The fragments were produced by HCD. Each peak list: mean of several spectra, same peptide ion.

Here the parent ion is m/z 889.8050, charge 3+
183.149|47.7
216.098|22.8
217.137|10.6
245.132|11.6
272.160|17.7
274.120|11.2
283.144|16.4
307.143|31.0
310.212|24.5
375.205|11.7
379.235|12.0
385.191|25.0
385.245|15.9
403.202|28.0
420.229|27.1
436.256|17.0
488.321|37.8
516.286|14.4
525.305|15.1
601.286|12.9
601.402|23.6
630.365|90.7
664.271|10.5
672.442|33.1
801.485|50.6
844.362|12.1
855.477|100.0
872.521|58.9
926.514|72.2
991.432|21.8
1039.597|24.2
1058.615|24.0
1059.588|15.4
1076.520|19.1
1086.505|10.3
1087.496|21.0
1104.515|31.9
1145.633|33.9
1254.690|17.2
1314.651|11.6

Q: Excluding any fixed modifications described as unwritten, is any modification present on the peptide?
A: Yes, carbamidomethylation on C22.

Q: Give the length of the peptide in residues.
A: Residue count: 23.

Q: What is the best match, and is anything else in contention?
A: YFQGSFNFLPIVSQIAPQPILC(cam)K
Certainty: 99%

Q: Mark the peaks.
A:
855.477	y7
630.365	y5
926.514	y8
1104.515	b9
307.143	y2
403.202	y3-NH3
420.229	y3
310.212	internal PIV
1039.597	y9
216.098	internal SQ
991.432	b8
1087.496	b9-NH3
1076.520	a9
1254.690	y11
436.256	internal PQPI
283.144	a2
525.305	internal PIVSQ
516.286	y4-NH3
844.362	b7
375.205	internal NFL
1314.651	b11
274.120	internal LC(cam)
1086.505	b9-H2O

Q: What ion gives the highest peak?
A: The peak at m/z 855.477 is the ion y7, which here means the last 7 residues (PQPILCK), charge 1+.